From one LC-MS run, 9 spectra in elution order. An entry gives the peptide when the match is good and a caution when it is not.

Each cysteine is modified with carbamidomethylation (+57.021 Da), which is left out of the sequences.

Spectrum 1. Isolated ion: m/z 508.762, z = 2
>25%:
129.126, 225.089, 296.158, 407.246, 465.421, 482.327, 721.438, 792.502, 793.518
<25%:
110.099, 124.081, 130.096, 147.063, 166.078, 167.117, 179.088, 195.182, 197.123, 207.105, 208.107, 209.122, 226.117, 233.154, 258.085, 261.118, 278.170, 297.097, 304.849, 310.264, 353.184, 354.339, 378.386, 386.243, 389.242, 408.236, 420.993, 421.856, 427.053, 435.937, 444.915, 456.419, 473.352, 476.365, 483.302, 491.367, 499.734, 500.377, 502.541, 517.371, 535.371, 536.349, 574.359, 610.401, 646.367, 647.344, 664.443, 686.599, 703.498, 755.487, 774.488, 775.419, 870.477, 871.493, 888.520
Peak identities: {"y5-H2O": 646.367, "y5-NH3": 647.344}
Candidate: SHAGEKPYK - 60%
Measured neutral mass: 1015.509 Da

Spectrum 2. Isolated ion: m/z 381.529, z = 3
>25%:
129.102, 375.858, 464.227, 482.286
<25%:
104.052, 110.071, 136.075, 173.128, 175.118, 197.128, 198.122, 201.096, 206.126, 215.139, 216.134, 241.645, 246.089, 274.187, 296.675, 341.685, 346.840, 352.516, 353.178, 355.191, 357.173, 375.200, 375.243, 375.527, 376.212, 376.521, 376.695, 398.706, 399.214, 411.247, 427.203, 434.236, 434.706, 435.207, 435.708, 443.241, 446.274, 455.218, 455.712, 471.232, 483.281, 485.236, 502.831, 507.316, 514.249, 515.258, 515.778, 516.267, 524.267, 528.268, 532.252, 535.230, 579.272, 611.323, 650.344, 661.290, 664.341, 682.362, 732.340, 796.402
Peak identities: {"y1 +R": 175.118, "y2 +V": 274.187, "y3 +H": 411.247, "y3(2+)": 206.126, "y4 +A": 482.286, "y4(2+)": 241.645, "y5 +E": 611.323, "y6 +A": 682.362, "y6(2+)": 341.685, "y7 +N": 796.402, "y7(2+)": 398.706, "y8(2+) +M": 464.227, "y9(2+) +K": 528.268, "y9(3+)": 352.516, "b2 +SK": 216.134, "b5 +MNA": 532.252, "b6 +E": 661.290, "b7 +A": 732.340, "b8(2+) +H": 435.207, "y6-H2O": 664.341, "y8-H2O(2+)": 455.218, "y8-NH3(2+)": 455.712, "b2-H2O": 198.122, "b5-H2O": 514.249, "prec-H2O(3+)": 375.527, "prec-NH3(3+)": 375.858, "int MN": 246.089, "imm(M)": 104.052, "imm(H)": 110.071, "b8(2+) 13C": 435.708}
Candidate: SKMNAEAHVR - 99%
Explained intensity: 61%
Measured neutral mass: 1141.565 Da

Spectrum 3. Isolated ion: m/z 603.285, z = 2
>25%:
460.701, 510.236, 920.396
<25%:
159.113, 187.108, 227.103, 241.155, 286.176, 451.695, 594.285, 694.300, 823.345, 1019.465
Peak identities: {"y6": 694.300, "y7 +E": 823.345, "y8 +P": 920.396, "y8(2+)": 460.701, "y9 +V": 1019.465, "y9(2+)": 510.236, "b2 +SV": 187.108, "b3 +V": 286.176, "y8-H2O(2+)": 451.695, "a2": 159.113, "prec-H2O(2+)": 594.285, "int PE": 227.103}
Candidate: SVVPESDTSER - 90%
Explained intensity: 98%
Measured neutral mass: 1204.555 Da

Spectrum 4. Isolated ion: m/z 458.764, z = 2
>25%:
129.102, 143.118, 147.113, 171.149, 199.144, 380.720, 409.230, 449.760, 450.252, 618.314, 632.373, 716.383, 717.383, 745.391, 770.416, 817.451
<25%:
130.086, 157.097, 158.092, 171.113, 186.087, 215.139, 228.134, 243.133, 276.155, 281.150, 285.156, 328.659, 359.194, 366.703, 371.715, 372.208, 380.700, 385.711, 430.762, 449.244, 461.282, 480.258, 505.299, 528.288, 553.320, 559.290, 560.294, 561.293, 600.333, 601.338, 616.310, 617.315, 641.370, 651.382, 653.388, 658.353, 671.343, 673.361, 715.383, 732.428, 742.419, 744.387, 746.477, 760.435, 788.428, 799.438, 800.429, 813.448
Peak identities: {"y1 +K": 147.113, "y2 +E": 276.155, "y5 +SRL": 632.373, "y6 +Q": 760.435, "y6(2+)": 380.720, "y7 +G": 817.451, "y7(2+)": 409.230, "b2 +VG": 157.097, "b3 +Q": 285.156, "b5 +SR": 528.288, "b6 +L": 641.370, "b7 +E": 770.416, "b7(2+)": 385.711, "y1-NH3": 130.086, "y6-H2O": 742.419, "y6-H2O(2+)": 371.715, "y7-H2O": 799.438, "y7-NH3": 800.429, "a2": 129.102, "prec-H2O(2+)": 449.760, "prec-NH3(2+)": 450.252, "int GQ-CO": 158.092, "int GQ": 186.087, "int LE-CO": 215.139, "int LE": 243.133}
Candidate: VGQSRLEK - 99%
Explained intensity: 43%
Measured neutral mass: 915.513 Da

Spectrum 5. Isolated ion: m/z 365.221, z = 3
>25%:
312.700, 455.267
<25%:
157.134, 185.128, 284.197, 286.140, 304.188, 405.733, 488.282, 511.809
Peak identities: {"y5(2+)": 312.700, "y7(2+) +AD": 405.733, "y8(2+) +V": 455.267, "y9(2+) +I": 511.809, "b2 +AI": 185.128, "b3 +V": 284.197, "y5-NH3(2+)": 304.188, "a2": 157.134, "int VAD": 286.140}
Candidate: AIVADPRVPR - 90%
Explained intensity: 99%
Measured neutral mass: 1092.641 Da

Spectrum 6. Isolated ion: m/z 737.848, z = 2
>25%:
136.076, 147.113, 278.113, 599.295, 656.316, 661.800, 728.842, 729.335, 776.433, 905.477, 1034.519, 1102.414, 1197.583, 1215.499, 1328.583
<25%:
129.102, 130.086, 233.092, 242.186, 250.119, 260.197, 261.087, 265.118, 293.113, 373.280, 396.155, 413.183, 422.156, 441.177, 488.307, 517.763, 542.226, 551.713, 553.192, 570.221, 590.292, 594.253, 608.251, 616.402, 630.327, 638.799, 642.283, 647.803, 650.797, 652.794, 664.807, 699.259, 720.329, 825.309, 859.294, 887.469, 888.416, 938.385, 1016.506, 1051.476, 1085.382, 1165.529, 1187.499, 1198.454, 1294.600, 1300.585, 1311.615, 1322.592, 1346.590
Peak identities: {"y1 +K": 147.113, "y2 +I": 260.197, "y3 +L": 373.280, "y4 +D": 488.307, "y5 +K": 616.402, "y6 +C": 776.433, "y7 +E": 905.477, "y8 +E": 1034.519, "y8(2+)": 517.763, "y9 +Y": 1197.583, "y9(2+)": 599.295, "y10 +N": 1311.615, "y10(2+)": 656.316, "b2 +YN": 278.113, "b3 +Y": 441.177, "b4 +E": 570.221, "b5 +E": 699.259, "b6 +C": 859.294, "b8 +KD": 1102.414, "b8(2+)": 551.713, "b9 +L": 1215.499, "b9(2+)": 608.251, "b10 +I": 1328.583, "y1-H2O": 129.102, "y1-NH3": 130.086, "y2-H2O": 242.186, "y7-H2O": 887.469, "y8-H2O": 1016.506, "y9-H2O(2+)": 590.292, "y10-NH3": 1294.600, "y10-NH3(2+)": 647.803, "b2-NH3": 261.087, "b4-NH3": 553.192, "b8-NH3": 1085.382, "a2": 250.119, "a3": 413.183, "a4": 542.226, "a9": 1187.499, "a10": 1300.585, "prec-H2O(2+)": 728.842, "prec-NH3(2+)": 729.335, "int YE-CO": 265.118, "int YE": 293.113, "int YEE": 422.156, "imm(Y)": 136.076}
Candidate: YNYEECKDLIK - 99%
Explained intensity: 89%
Measured neutral mass: 1473.681 Da

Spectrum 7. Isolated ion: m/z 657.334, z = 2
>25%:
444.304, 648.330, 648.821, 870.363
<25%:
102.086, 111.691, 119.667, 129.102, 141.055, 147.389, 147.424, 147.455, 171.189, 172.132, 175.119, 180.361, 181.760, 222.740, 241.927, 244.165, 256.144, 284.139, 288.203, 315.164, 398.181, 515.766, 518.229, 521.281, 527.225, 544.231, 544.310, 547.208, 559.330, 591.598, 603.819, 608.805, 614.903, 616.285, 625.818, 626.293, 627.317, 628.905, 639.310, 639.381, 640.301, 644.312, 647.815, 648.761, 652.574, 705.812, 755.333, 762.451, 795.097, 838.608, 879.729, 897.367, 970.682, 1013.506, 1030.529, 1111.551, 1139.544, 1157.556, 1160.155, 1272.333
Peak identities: {"y1 +R": 175.119, "y2 +L": 288.203, "y3 +R": 444.304, "y4 +D": 559.330, "y8": 1030.529, "y8(2+)": 515.766, "y9(2+) +W": 608.805, "b2 +PW": 284.139, "b3 +N": 398.181, "b4 +E": 527.225, "b5 +V": 626.293, "b6 +E": 755.333, "b7 +D": 870.363, "b9 +RL": 1139.544, "y8-NH3": 1013.506, "a2": 256.144, "a9": 1111.551, "prec-H2O(2+)": 648.330, "prec-NH3(2+)": 648.821}
Candidate: PWNEVEDRLR - 99%
Explained intensity: 64%
Measured neutral mass: 1312.653 Da

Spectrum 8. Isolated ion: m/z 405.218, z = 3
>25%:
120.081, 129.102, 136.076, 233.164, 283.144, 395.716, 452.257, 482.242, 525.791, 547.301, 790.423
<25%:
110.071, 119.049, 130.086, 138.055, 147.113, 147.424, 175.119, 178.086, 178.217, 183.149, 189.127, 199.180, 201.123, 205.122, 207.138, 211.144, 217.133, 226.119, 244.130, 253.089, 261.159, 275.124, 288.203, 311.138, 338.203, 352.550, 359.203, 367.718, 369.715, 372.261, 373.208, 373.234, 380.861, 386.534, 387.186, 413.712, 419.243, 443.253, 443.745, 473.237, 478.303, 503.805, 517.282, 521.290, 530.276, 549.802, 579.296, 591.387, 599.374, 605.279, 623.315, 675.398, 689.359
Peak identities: {"y1 +R": 175.119, "y2 +L": 288.203, "y3 +M": 419.243, "y4 +Q": 547.301, "y5 +K": 675.398, "y5(2+)": 338.203, "y6 +D": 790.423, "y6(2+)": 395.716, "y7(2+) +I": 452.257, "y8(2+) +F": 525.791, "b2 +YF": 311.138, "y4-NH3": 530.276, "y7-H2O(2+)": 443.253, "y7-NH3(2+)": 443.745, "y8-NH3(2+)": 517.282, "a2": 283.144, "int FI-CO": 233.164, "int DK": 244.130, "int FI": 261.159, "imm(F)": 120.081, "imm(Y)": 136.076}
Candidate: YFIDKQMLR - 99%
Explained intensity: 56%
Measured neutral mass: 1212.632 Da

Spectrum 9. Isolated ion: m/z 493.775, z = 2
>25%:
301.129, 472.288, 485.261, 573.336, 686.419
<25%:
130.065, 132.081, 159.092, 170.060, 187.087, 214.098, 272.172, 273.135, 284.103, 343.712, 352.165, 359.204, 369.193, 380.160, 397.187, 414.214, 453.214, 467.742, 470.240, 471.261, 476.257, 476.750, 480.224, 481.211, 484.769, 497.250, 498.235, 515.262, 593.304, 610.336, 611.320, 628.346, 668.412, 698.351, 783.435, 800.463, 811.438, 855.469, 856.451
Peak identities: {"y2 +PR": 272.172, "y3 +S": 359.204, "y4 +L": 472.288, "y5 +T": 573.336, "y6 +L": 686.419, "y6(2+)": 343.712, "y7 +N": 800.463, "b2 +WN": 301.129, "b3 +L": 414.214, "b4 +T": 515.262, "b5 +L": 628.346, "y6-H2O": 668.412, "y7-NH3": 783.435, "b2-NH3": 284.103, "b3-NH3": 397.187, "b4-H2O": 497.250, "b4-NH3": 498.235, "b5-H2O": 610.336, "b5-NH3": 611.320, "b6-NH3": 698.351, "a2": 273.135, "prec-H2O(2+)": 484.769, "prec-NH3(2+)": 485.261, "imm(W)": 159.092}
Candidate: WNLTLSPR - 99%
Explained intensity: 87%
Measured neutral mass: 985.535 Da

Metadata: Conditions of this sample: run type: standard. Peptides were fragmented with HCD. These are synthetic peptides, not a digest.